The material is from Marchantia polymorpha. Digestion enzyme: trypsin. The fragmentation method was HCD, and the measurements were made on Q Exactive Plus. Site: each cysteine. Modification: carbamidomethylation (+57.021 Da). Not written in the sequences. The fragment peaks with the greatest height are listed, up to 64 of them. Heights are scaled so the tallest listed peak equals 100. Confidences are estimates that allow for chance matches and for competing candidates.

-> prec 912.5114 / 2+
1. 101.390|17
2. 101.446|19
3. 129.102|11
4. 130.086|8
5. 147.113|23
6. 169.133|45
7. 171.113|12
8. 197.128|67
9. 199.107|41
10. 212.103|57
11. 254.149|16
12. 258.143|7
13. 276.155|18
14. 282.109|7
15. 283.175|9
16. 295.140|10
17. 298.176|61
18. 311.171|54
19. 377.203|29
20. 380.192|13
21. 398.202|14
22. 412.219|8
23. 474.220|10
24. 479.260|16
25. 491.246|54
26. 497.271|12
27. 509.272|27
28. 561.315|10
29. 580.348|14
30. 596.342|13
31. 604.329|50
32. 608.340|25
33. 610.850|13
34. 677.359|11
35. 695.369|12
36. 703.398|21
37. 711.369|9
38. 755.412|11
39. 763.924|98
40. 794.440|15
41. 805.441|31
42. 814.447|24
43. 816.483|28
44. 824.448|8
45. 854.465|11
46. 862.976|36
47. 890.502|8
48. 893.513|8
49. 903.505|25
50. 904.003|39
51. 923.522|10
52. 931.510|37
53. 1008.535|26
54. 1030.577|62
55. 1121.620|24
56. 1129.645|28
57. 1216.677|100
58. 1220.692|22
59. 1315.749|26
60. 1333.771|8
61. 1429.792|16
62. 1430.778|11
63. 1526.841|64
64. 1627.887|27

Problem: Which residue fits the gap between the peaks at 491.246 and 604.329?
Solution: Gap: 113.083 | Match: leucine or isoleucine (L/I) | Residue mass: 113.084

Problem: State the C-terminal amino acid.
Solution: K = lysine.

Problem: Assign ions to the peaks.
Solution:
m/z 129.102: y1-18
m/z 130.086: y1-17
m/z 147.113: y1
m/z 169.133: a2
m/z 171.113: PT-28 internal
m/z 197.128: b2
m/z 199.107: PT internal
m/z 212.103: PN internal
m/z 258.143: y2-18
m/z 276.155: y2
m/z 298.176: b3
m/z 311.171: PNV internal
m/z 377.203: y3
m/z 398.202: PNVS internal
m/z 412.219: TPNV internal
m/z 474.220: y4-17
m/z 491.246: y4
m/z 497.271: PNVSV internal
m/z 509.272: b5
m/z 580.348: a6
m/z 596.342: PNVSVV internal
m/z 604.329: y5
m/z 608.340: b6
m/z 677.359: b7-18
m/z 695.369: b7
m/z 703.398: y6
m/z 755.412: y14-17(2+)
m/z 763.924: y14(2+)
m/z 794.440: b8
m/z 805.441: y15-18(2+)
m/z 814.447: y15(2+)
m/z 816.483: y7
m/z 854.465: y16-17(2+)
m/z 862.976: y16(2+)
m/z 893.513: b9
m/z 903.505: precursor-18(2+)
m/z 904.003: precursor-17(2+)
m/z 931.510: y8
m/z 1008.535: b10
m/z 1030.577: y9
m/z 1121.620: b11
m/z 1129.645: y10
m/z 1216.677: y11
m/z 1220.692: b12
m/z 1315.749: y12
m/z 1333.771: b13
m/z 1429.792: y13
m/z 1430.778: b14-17
m/z 1526.841: y14
m/z 1627.887: y15

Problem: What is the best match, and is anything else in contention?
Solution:
1. VPTPNVSVVDLVINTEK - confident, 99%

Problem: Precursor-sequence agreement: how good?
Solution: The calculated m/z comes out at 912.5093, for an error of +2.3 ppm.

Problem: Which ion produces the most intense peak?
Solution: It is y11 at m/z 1216.677: the last 11 residues (SVVDLVINTEK), charge 1+.

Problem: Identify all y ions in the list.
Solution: y1, y2, y3, y4, y5, y6, y7, y8, y9, y10, y11, y12, y13, y14, y15 and y16.